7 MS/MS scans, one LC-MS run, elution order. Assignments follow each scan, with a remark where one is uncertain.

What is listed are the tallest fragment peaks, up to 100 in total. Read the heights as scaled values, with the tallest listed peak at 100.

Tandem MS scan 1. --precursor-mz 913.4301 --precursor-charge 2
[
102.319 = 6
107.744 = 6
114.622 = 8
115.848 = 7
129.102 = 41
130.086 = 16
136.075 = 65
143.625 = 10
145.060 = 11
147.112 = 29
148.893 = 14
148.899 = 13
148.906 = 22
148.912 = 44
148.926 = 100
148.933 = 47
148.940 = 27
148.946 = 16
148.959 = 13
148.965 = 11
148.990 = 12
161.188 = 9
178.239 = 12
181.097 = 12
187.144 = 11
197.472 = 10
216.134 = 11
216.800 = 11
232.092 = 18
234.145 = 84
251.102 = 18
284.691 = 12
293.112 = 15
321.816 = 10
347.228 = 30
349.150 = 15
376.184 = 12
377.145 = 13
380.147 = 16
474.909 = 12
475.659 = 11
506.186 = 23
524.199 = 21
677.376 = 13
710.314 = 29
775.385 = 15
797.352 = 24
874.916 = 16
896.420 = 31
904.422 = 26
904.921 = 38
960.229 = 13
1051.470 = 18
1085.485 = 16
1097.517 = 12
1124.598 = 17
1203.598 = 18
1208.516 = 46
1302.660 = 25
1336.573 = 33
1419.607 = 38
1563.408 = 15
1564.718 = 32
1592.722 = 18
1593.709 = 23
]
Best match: SGSYEVNERAEQT(fo)LSK (outside chance)
Observed mass: 1824.846 Da
Assigned peaks:
147.112 y1 +K
234.145 y2 +S
347.228 y3 +L
1203.598 y10
1302.660 y11 +V
145.060 b2 +SG
232.092 b3 +S
524.199 b5 +YE
1592.722 b14
129.102 y1-H2O
130.086 y1-NH3
216.134 y2-H2O
377.145 b4-H2O
506.186 b5-H2O
1564.718 a14
904.422 precursor-H2O^2
904.921 precursor-NH3^2
380.147 internal SYE
136.075 immonium Y

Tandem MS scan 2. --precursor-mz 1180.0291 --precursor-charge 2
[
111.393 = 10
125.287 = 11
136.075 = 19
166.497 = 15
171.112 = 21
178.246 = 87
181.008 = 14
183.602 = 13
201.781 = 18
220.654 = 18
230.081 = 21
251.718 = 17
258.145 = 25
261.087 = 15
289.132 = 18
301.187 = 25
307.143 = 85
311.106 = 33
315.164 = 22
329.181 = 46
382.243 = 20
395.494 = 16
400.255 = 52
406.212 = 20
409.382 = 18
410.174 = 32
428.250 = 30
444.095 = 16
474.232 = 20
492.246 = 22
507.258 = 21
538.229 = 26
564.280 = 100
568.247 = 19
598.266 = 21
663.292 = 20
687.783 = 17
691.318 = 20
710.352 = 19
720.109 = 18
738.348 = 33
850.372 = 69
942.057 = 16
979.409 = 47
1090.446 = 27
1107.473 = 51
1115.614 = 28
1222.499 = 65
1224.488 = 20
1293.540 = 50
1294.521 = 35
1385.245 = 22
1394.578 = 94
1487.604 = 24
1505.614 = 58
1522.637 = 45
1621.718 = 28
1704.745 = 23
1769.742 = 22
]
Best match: VASGIYM(ox)VQTADQEGNN(deam)GTVC(cam)K (probable)
Modified residues: oxidation on M7, deamidation on N17 and carbamidomethylation on C21; Chemical formula: C96H155N27O38S2; Observed mass: 2358.044 Da
Assigned peaks:
307.143 y2 +C(cam)K
406.212 y3 +V
507.258 y4 +T
564.280 y5 +G
850.372 y8 +GNN(deam)
979.409 y9 +E
1107.473 y10 +Q
1222.499 y11 +D
1293.540 y12 +A
1394.578 y13 +T
1522.637 y14 +Q
1621.718 y15 +V
171.112 b2 +VA
258.145 b3 +S
315.164 b4 +G
428.250 b5 +I
738.348 b7 +YM(ox)
289.132 y2-H2O
1090.446 y10-NH3
1505.614 y14-NH3
1704.745 y16-CH4SO
400.255 a5
710.352 a7
311.106 internal YM(ox)
329.181 internal VQT
410.174 internal YM(ox)V
538.229 internal YM(ox)VQ
136.075 immonium Y

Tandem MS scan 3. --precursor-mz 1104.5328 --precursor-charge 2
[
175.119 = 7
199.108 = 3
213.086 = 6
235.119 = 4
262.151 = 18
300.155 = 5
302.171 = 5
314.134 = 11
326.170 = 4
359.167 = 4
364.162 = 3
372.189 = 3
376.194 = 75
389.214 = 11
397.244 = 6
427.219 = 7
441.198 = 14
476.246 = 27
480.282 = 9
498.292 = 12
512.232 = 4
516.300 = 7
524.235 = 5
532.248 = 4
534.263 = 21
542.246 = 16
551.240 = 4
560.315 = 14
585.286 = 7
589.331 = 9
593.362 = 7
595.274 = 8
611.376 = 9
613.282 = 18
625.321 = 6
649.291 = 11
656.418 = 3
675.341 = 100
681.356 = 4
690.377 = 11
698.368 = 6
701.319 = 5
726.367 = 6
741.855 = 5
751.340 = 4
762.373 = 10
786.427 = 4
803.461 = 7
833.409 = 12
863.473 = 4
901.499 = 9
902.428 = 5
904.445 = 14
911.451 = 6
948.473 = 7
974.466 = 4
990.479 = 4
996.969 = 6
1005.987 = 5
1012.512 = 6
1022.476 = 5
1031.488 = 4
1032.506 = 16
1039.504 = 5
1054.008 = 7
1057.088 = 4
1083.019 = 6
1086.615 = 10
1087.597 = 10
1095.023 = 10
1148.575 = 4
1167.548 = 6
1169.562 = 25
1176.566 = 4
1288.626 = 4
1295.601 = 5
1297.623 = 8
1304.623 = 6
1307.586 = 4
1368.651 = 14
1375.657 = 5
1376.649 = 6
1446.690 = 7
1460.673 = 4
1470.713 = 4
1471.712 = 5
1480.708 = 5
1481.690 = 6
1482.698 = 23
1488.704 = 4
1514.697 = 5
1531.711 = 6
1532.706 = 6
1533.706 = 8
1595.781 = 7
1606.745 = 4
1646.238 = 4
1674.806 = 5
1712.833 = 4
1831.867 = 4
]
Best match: TPDLDAINAQHQAALDASNSR (favoured)
Observed mass: 2207.051 Da
Assigned peaks:
175.119 y1 +R
262.151 y2 +S
376.194 y3 +N
534.263 y5 +AS
649.291 y6 +D
762.373 y7 +L
833.409 y8 +A
904.445 y9 +A
1032.506 y10 +Q
1169.562 y11 +H
585.286 y11^2
1297.623 y12 +Q
1368.651 y13 +A
1482.698 y14 +N
741.855 y14^2
1595.781 y15 +I
1054.008 y20^2
199.108 b2 +TP
314.134 b3 +D
427.219 b4 +L
542.246 b5 +D
613.282 b6 +A
726.367 b7 +I
911.451 b9 +NA
1039.504 b10 +Q
1176.566 b11 +H
1304.623 b12 +Q
1375.657 b13 +A
1446.690 b14 +A
1674.806 b16 +LD
359.167 y3-NH3
996.969 y19-NH3^2
524.235 b5-H2O
595.274 b6-H2O
1022.476 b10-NH3
698.368 a7
1148.575 a11
213.086 internal PD
300.155 internal LDA
326.170 internal PDL
441.198 internal PDLD
512.232 internal PDLDA
625.321 internal PDLDAI
1376.649 b13 isotope

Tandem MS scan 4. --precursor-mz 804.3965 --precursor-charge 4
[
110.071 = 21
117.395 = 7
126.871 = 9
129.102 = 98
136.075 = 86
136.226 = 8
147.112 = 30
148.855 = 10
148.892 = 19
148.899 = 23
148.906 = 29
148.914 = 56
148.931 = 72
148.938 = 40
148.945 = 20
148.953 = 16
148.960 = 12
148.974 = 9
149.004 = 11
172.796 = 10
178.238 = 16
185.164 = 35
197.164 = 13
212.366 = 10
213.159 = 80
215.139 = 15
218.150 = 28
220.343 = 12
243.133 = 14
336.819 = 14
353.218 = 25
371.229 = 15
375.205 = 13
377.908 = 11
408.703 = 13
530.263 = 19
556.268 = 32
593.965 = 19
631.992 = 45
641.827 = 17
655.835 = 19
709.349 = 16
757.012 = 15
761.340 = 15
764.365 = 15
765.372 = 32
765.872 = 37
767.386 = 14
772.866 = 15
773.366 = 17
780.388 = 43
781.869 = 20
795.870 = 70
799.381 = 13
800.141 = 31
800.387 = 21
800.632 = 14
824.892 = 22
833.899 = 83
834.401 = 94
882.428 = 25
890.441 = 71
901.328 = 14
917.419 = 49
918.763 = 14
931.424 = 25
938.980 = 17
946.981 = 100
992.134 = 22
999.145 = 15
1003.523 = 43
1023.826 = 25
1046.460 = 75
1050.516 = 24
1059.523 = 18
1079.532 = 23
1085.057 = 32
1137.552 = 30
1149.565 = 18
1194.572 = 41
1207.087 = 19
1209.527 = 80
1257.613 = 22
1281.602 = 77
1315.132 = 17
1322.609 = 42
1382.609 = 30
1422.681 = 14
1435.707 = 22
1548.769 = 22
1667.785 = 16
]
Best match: KIESENTDEYIILHNIQDKDW(diox)HSGVAK (probable)
Modified residues: dioxidation on W21; Chemical formula: C140H216N38O49; Observed mass: 3213.557 Da
Assigned peaks:
147.112 y1 +K
218.150 y2 +A
408.703 y7^2
931.424 y8 +D
1059.523 y9 +K
530.263 y9^2
765.372 y13^2
833.899 y14^2 +H
556.268 y14^3
890.441 y15^2 +L
593.965 y15^3
946.981 y16^2 +I
1003.523 y17^2 +I
1085.057 y18^2 +Y
1149.565 y19^2 +E
1207.087 y20^2 +D
1257.613 y21^2 +T
1422.681 y24^2 +SEN
371.229 b3 +KIE
917.419 b8
1046.460 b9 +E
1209.527 b10 +Y
1322.609 b11 +I
1435.707 b12 +I
1548.769 b13 +L
800.387 b20^3
918.763 b22^3 +W(diox)H
129.102 y1-H2O
799.381 y7-NH3
824.892 y14-H2O^2
353.218 b3-H2O
709.349 b12-H2O^2
800.141 precursor-NH3^4
215.139 internal IE-CO
243.133 internal IE
110.071 immonium H
136.075 immonium Y
765.872 y13^2 isotope
834.401 y14^2 isotope

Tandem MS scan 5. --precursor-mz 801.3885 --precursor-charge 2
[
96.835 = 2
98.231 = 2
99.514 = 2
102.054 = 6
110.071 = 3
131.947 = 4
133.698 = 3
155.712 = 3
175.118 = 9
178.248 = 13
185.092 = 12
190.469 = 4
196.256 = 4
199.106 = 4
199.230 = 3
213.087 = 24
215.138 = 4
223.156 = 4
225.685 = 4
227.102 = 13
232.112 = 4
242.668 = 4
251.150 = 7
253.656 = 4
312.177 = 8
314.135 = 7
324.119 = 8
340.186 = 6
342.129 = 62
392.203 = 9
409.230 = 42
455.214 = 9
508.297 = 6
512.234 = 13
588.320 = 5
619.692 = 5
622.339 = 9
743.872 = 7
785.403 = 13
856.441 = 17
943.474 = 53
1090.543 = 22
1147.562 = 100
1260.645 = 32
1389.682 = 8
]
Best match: DPELGFSAYNVPHR (secure)
Modified residues: none; Chemical formula: C72H104N20O22; Observed mass: 1600.762 Da; Termini: one end was not made by the enzyme
Assigned peaks:
175.118 y1 +R
312.177 y2 +H
409.230 y3 +P
508.297 y4 +V
622.339 y5 +N
785.403 y6 +Y
856.441 y7 +A
943.474 y8 +S
1090.543 y9 +F
1147.562 y10 +G
1260.645 y11 +L
1389.682 y12 +E
743.872 y13^2 +P
213.087 b2 +DP
342.129 b3 +E
455.214 b4 +L
512.234 b5 +G
392.203 y3-NH3
324.119 b3-H2O
185.092 a2
314.135 a3
199.106 internal PE-CO
227.102 internal PE
340.186 internal PEL
102.054 immonium E
110.071 immonium H

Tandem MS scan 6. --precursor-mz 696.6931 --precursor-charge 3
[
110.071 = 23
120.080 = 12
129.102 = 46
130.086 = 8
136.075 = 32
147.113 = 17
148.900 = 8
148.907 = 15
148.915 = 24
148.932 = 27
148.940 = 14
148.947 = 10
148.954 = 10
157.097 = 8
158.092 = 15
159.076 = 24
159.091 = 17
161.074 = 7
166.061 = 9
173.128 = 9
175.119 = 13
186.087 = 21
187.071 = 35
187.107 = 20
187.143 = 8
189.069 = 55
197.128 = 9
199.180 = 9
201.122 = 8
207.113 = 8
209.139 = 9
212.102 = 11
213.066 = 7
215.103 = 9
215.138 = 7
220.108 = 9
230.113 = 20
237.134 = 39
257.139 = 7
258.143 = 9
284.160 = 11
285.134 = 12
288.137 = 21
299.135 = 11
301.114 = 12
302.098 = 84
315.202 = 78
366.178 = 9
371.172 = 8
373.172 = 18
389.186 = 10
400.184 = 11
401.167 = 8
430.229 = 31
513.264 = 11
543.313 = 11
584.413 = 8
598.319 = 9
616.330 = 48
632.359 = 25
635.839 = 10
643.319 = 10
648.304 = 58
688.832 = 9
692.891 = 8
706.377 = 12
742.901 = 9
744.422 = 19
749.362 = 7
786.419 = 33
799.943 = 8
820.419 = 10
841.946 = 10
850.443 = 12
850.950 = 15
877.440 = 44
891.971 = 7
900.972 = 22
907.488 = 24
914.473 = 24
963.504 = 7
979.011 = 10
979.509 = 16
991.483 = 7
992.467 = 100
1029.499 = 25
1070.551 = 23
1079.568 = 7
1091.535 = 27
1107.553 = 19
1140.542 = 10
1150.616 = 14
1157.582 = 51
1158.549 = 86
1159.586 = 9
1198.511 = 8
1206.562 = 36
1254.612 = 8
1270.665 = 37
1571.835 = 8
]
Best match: MGVTQSTILSYYKPTQE(me)K (uncertain)
Observed mass: 2087.057 Da
Assigned peaks:
147.113 y1 +K
616.330 y5
744.422 y6 +K
907.488 y7 +Y
1070.551 y8 +Y
1157.582 y9 +S
1270.665 y10 +L
635.839 y10^2
742.901 y12^2 +TI
1571.835 y13 +S
786.419 y13^2
850.443 y14^2 +Q
900.972 y15^2 +T
979.011 y17^2 +GV
189.069 b2 +MG
288.137 b3 +V
389.186 b4 +T
129.102 y1-H2O
130.086 y1-NH3
598.319 y5-H2O
891.971 y15-H2O^2
371.172 b4-H2O
161.074 a2
258.143 internal GVT
373.172 internal TQE(me)
430.229 internal QSTI
136.075 immonium Y
850.950 y14^2 isotope
979.509 y17^2 isotope

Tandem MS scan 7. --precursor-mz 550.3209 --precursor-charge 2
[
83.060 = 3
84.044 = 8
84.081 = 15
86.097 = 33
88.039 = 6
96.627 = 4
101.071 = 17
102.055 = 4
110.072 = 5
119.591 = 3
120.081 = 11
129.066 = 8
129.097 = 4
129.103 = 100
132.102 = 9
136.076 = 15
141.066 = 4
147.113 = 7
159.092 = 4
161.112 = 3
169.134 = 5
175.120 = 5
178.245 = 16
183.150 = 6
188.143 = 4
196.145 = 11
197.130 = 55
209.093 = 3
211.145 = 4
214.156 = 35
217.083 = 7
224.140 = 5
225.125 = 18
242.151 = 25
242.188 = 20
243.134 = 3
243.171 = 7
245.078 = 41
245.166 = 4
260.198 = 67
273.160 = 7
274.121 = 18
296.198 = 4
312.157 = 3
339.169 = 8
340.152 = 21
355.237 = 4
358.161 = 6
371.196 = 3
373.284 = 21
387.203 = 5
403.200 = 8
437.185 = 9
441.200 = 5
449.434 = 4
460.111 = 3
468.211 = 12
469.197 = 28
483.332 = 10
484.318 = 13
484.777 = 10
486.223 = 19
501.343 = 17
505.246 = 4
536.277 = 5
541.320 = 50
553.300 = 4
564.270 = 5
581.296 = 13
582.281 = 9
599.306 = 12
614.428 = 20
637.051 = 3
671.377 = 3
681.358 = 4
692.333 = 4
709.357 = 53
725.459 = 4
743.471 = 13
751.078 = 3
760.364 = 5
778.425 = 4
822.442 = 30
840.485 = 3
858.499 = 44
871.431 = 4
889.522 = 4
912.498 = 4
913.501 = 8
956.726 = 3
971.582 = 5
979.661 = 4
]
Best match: QLDELQIKL (secure)
Modified residues: none; Chemical formula: C49H86N12O16; Observed mass: 1098.627 Da; Termini: one end was not made by the enzyme
Assigned peaks:
132.102 y1 +L
260.198 y2 +K
373.284 y3 +I
501.343 y4 +Q
614.428 y5 +L
743.471 y6 +E
858.499 y7 +D
971.582 y8 +L
242.151 b2 +QL
486.223 b4 +DE
599.306 b5 +L
484.777 b8^2 +QIK
242.188 y2-H2O
243.171 y2-NH3
483.332 y4-H2O
484.318 y4-NH3
725.459 y6-H2O
840.485 y7-H2O
224.140 b2-H2O
225.125 b2-NH3
339.169 b3-H2O
340.152 b3-NH3
468.211 b4-H2O
469.197 b4-NH3
581.296 b5-H2O
582.281 b5-NH3
709.357 b6-H2O
822.442 b7-H2O
101.071 a1
214.156 a2
541.320 precursor-H2O^2
217.083 internal DE-CO
243.134 internal EL
245.078 internal DE
355.237 internal LQI
358.161 internal LDE
371.196 internal ELQ
84.044 immonium E-H2O
84.081 immonium K-NH3
86.097 immonium L/I
88.039 immonium D
102.055 immonium E

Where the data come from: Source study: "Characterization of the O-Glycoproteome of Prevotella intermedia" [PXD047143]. Sample species: Prevotella intermedia ATCC 25611 = DSM 20706. Conditions of this sample: strain: ATCC 25611. Digested with trypsin. Instrument = Orbitrap Fusion Lumos.